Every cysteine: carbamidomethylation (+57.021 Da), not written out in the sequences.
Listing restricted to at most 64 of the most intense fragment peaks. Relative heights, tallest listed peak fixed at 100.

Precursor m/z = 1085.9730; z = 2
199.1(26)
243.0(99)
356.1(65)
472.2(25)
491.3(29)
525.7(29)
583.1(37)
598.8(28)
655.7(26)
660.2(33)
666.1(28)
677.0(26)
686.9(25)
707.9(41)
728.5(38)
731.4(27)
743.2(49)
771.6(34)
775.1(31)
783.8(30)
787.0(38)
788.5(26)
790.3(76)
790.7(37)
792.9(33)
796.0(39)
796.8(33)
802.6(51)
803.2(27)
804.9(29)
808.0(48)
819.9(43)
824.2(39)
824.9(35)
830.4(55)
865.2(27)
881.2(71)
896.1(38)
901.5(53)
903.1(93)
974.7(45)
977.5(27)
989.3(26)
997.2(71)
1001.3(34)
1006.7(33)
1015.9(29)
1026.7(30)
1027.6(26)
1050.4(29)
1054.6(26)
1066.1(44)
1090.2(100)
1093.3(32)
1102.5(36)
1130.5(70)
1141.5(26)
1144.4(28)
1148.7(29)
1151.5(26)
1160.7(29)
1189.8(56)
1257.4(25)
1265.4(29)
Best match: IEIISDDEDSSSSDSTEVDK
Match probability: 90%
Other candidates: nothing close
Error: +1.4 ppm
Backbone bonds with an ion: 4 of 19
Protein match: Polyhydroxyalkanoate synthesis regulator phasin (Tery_1600, Q115E5)
Precursor neutral mass: 2169.931 Da
Identified fragments: 243.0 b2 | 356.1 b3 | 1141.5 y11 | 1054.6 y10 | 472.2 y4-H2O

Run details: The sample is from Trichodesmium erythraeum IMS101. Sample details: strain: IMS101. Digestion protease: trypsin. These spectra were measured on Orbitrap Fusion. Fragment m/z values are accurate only to about 0.5.